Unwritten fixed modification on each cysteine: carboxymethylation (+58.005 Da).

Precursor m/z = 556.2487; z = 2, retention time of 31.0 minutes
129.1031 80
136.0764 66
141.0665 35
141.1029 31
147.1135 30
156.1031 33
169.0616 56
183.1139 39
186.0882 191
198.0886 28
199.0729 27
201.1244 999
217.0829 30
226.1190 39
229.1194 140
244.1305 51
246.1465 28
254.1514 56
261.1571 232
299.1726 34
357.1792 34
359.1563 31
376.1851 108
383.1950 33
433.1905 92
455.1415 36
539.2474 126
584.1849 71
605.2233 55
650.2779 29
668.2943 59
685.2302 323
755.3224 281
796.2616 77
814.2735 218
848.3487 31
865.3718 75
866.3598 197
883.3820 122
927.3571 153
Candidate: DIQSEYDNK
Probability: 0.99
Other candidates: none
Error: -0.1 ppm | Share of listed intensity explained: 64% | Cleavages seen: 7 of 8 | From protein: Uncharacterized protein (MEDL_48358, A0A8S3TQ41) | Species: Mytilus edulis | Observed mass: 1110.483 Da | Order not fixed by the main ion series: D1-I2
Explained peaks:
| m/z | ion |
|---|---|
| 201.12 | a2+ |
| 755.32 | y6+ |
| 261.16 | y2+ |
| 866.36 | y7-NH3+ |
| 229.12 | b2+ |
| 539.25 | y4+ |
| 883.38 | y7+ |
| 376.19 | y3+ |
| 433.19 | y7-H2O++ |
| 129.10 | y1-H2O+ |
| 865.37 | y7-H2O+ |
| 136.08 | Y immonium |
| 668.29 | y5+ |
| 244.13 | y2-NH3+ |
| 357.18 | b3+ |
| 359.16 | y3-NH3+ |
| 147.11 | y1+ |
| 217.08 | internal-SE |
| 650.28 | y5-H2O+ |
| 199.07 | internal-SE-H2O |

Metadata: The sample was obtained from Mytilus edulis. Protease used: trypsin. What were the spectra measured on? Orbitrap Fusion.